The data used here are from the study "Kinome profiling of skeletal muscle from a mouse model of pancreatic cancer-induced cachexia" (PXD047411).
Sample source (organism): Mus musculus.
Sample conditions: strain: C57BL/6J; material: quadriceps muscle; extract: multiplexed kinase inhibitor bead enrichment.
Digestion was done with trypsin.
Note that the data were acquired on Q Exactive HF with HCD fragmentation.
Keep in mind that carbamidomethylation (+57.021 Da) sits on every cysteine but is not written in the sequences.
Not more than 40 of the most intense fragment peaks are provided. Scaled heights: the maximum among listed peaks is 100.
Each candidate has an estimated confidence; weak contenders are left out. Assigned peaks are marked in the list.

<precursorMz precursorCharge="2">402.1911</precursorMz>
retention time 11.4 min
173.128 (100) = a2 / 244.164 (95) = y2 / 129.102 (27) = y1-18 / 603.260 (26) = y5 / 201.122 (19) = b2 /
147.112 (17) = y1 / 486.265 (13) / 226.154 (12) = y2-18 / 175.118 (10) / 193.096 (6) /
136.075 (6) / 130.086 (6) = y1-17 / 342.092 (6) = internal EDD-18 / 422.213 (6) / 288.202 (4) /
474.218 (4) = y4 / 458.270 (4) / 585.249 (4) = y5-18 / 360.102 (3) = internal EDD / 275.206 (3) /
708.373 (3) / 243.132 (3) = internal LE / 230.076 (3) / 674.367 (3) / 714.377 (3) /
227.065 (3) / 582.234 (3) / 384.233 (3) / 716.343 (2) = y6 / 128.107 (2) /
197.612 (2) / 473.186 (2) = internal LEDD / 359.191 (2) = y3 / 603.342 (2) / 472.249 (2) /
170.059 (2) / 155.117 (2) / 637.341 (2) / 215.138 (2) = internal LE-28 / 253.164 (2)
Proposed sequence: SLEDDPK
ID confidence: very strong
Chemical formula: C33H54N8O15
Cleavages seen: 6 of 6
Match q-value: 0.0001
Residues whose order the peaks leave open: none